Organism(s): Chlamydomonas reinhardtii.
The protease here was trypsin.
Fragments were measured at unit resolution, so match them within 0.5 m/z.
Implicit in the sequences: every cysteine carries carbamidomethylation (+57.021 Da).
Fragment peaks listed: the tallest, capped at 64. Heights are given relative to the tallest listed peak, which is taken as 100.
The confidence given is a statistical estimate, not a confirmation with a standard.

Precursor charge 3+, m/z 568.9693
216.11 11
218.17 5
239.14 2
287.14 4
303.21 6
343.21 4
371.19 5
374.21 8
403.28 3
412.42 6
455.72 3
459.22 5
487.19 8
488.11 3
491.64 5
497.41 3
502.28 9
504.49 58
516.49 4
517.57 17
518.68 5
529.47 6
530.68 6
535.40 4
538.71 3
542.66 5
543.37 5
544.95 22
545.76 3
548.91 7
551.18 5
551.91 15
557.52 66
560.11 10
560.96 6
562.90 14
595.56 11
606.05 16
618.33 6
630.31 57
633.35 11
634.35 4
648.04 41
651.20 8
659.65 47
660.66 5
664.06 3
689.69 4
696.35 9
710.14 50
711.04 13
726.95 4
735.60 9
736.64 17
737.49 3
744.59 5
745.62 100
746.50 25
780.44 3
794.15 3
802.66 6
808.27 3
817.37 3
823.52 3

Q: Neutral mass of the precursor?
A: Mass (neutral) 1703.886 Da, computed as (m/z − 1.00728) × 3.

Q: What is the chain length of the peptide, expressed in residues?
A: 16 residues in total.

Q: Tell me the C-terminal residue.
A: It is lysine (K).

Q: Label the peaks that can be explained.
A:
216.11 → b2
218.17 → y2
287.14 → b3
371.19 → b4-NH3
517.57 → b10 2+
543.37 → y5
595.56 → y11 2+
630.31 → b6 or b12 2+
659.65 → y12 2+
710.14 → y13 2+
735.60 → b14-H2O 2+
745.62 → y14 2+

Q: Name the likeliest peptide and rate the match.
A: TNATQNLGAYKPVEAK - high

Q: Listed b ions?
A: b2, b3 and b10.

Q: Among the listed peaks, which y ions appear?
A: y2, y5, y11, y12, y13 and y14.

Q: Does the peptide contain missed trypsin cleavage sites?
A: There are none.